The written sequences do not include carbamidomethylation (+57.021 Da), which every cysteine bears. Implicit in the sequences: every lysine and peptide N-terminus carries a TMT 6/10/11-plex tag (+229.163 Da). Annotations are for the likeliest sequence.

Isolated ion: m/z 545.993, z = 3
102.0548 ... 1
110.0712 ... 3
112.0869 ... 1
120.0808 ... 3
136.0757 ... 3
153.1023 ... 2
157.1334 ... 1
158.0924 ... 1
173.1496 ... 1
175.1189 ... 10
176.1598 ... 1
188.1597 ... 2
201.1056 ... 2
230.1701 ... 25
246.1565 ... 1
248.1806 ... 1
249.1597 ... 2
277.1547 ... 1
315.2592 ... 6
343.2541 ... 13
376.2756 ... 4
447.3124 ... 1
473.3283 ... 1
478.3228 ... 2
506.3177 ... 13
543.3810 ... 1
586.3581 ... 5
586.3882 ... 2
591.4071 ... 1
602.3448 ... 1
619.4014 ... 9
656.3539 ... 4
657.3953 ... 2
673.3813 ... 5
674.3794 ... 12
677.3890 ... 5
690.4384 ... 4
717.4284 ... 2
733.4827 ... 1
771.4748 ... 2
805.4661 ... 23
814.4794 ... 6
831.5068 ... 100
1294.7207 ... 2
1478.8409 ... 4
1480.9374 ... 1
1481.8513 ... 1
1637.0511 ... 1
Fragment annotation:
imm(R-NH3) 112.0869
imm(Y) 136.0757
y1-NH3 158.0924
y1 175.1189
intact tag 230.1701
y2 246.1565
int YL-CO 249.1597
int YL 277.1547
a1 315.2592
b1 343.2541
a2 478.3228
b2 506.3177
int PMK 586.3581
y3-NH3 586.3882
a3 591.4071
b3 619.4014
int PMKA 657.3953
b4 690.4384
y4-NH3 717.4284
b5 805.4661
y5-NH3 814.4794
y5 831.5068
Possible peptides: {"LYLADPMKAR": "99%"}
Molecular formula: C69[13C]8H128N16[15N]2O18S
Theoretical neutral mass: 1634.9584 Da
Matched intensity: 78%
Protein match: Signal recognition particle 9 kDa protein (SRP9, P49458)
Species: Homo sapiens
Precursor neutral mass: 1634.957 Da
Order not fixed by the main ion series: P6-K8

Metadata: The sample comes from Homo sapiens. Conditions of this sample: material: esophageal biopsy; multiplexed: Barrett's esophagus, paired adjacent normal and non-Barrett's control biopsies. Digested with trypsin. Acquisition was done on Q Exactive HF-X. The software merged each recognised isotope cluster into one peak at charge 1.